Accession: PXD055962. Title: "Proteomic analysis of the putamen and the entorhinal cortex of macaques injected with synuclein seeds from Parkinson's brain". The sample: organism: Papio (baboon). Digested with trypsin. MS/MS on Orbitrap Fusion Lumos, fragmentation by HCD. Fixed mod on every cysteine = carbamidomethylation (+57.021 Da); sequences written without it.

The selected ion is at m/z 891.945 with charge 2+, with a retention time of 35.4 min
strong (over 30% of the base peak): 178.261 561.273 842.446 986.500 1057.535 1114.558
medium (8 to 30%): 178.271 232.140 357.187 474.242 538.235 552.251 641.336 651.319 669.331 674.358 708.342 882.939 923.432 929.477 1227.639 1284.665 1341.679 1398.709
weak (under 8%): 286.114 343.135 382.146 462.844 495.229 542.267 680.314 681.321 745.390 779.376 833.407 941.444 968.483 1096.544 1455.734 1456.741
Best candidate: VGGGGGGGGLGAGSPALSGGQGR, 99%
Theoretical neutral mass: 1781.8769 Da | Share of listed intensity explained: 81% | Cleavages seen: 15 of 22 | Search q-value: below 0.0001 | From protein: Ras-related protein Rab-12 (RAB12, A0A8I5N5R4) | Order not shown by the fragments: V1-G5, G19-Q21, G22-R23
Labelled peaks:
1114.558 → y13+
986.500 → y11+
842.446 → y9+
561.273 → y6+
1057.535 → y12+
929.477 → y10+
474.242 → y5+
1227.639 → y14+
1341.679 → y16+
1284.665 → y15+
674.358 → y7+
641.336 → a10+
1398.709 → y17+
538.235 → b9-H2O+
232.140 → y2+
669.331 → b10+
923.432 → b14-H2O+
651.319 → b10-H2O+
882.939 → parent-H2O++
708.342 → b11-H2O+
779.376 → b12-H2O+
833.407 → y22-H2O++
745.390 → y8+
968.483 → y11-H2O+
941.444 → b14+
1456.741 → y18+ isotope
1455.734 → y18+
1096.544 → y13-H2O+